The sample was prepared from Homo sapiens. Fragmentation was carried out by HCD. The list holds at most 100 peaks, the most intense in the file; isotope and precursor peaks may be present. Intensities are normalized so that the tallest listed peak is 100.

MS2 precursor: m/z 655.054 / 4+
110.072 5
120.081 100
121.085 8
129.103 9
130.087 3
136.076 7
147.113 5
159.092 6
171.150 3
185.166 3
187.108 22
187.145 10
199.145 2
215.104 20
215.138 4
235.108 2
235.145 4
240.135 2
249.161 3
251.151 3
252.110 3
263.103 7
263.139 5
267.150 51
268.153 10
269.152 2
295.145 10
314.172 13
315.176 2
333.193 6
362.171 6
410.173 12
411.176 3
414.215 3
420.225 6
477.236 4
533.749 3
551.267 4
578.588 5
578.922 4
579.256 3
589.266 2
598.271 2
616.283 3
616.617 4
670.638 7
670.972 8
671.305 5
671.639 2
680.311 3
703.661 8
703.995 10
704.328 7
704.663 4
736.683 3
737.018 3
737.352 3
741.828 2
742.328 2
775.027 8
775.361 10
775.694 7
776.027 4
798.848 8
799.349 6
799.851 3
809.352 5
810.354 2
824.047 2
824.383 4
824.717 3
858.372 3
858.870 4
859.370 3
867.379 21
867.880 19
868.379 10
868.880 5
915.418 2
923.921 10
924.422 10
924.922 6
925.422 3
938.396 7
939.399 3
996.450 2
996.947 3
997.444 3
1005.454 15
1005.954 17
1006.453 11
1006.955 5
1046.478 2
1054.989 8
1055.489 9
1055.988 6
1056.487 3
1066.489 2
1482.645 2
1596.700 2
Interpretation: FFDVVYIHNGTEEKEEEMSWK
Estimated confidence: 99%
Modifications: none
Formula: C119H169N27O38S
Explained intensity: 96%
Bonds covered: 18 of 20
Taxon: Homo sapiens
Neutral mass: 2616.187 Da
Order taken from the database: G10-E12
Annotation:
| m/z | ion |
|---|---|
| 120.08 | imm(F) |
| 267.15 | a2 |
| 187.11 | internal DV-CO |
| 867.38 | y14++ |
| 215.10 | internal DV |
| 867.88 | y14++ 13C |
| 1005.95 | y16++ 13C |
| 1005.45 | y16++ |
| 314.17 | internal DVV |
| 410.17 | b3 |
| 1006.45 | y16++ 13C2 |
| 924.42 | y15++ 13C |
| 704.00 | y17+++ 13C |
| 295.15 | b2 |
| 775.36 | y19+++ 13C |
| 868.38 | y14++ 13C2 |
| 923.92 | y15++ |
| 268.15 | a2 13C |
| 1055.49 | y17++ 13C |
| 129.10 | y1-H2O |
| 703.66 | y17+++ |
| 121.09 | imm(F) 13C |
| 670.97 | y16+++ 13C |
| 775.03 | y19+++ |
| 798.85 | y13++ |
| 1054.99 | y17++ |
| 938.40 | y7 |
| 263.10 | internal FD |
| 775.69 | y19+++ 13C2 |
| 704.33 | y17+++ 13C2 |
| 670.64 | y16+++ |
| 136.08 | imm(Y) |
| 799.35 | y13++ 13C |
| 362.17 | internal FDV |
| 333.19 | y2 |
| 1055.99 | y17++ 13C2 |
| 159.09 | imm(W) |
| 924.92 | y15++ 13C2 |
| 420.23 | y3 |
| 147.11 | y1 |
| 1006.96 | y16++ 13C3 |
| 110.07 | imm(H) |
| 578.59 | y14+++ |
| 671.31 | y16+++ 13C2 |
| 868.88 | y14++ 13C3 |
| 263.14 | internal VY |
| 809.35 | y6 |
| 235.15 | internal VY-CO |
| 551.27 | y4 |
| 477.24 | internal DVVY |
| 776.03 | y19+++ 13C3 |
| 858.87 | y14-NH3++ |
| 578.92 | y14+++ 13C |
| 704.66 | y17+++ 13C3 |
| 616.62 | y15+++ 13C |
| 824.38 | y20+++ 13C |
| 859.37 | y14-NH3++ 13C |
| 414.22 | internal YIH |
| 939.40 | y7 13C |
| 252.11 | internal HN |
| 130.09 | y1-NH3 |
| 1056.49 | y17++ 13C3 |
| 799.85 | y13++ 13C2 |
| 737.02 | y18+++ 13C |
| 579.26 | y14+++ 13C2 |
| 925.42 | y15++ 13C3 |
| 680.31 | y5 |
| 996.95 | y16-NH3++ |
| 616.28 | y15+++ |
| 411.18 | b3 13C |
| 171.15 | internal VV-CO |
| 251.15 | internal IH |
| 737.35 | y18+++ 13C2 |
| 736.68 | y18+++ |
| 997.44 | y16-NH3++ 13C |
| 824.72 | y20+++ 13C2 |
| 858.37 | y14-H2O++ |
| 533.75 | y8++ |
| 1066.49 | y8 |
| 671.64 | y16+++ 13C3 |
| 235.11 | internal FD-CO |
| 315.18 | internal DVV 13C |
| 810.35 | y6 13C |
| 598.27 | y9++ |
| 199.15 | internal VV |
| 1046.48 | y17-NH3++ |
| 741.83 | y12++ |
| 589.27 | y9-H2O++ |
| 1482.65 | y12 |
| 824.05 | y20+++ |
| 1596.70 | y13 |
| 742.33 | y12++ 13C |
| 996.45 | y16-H2O++ |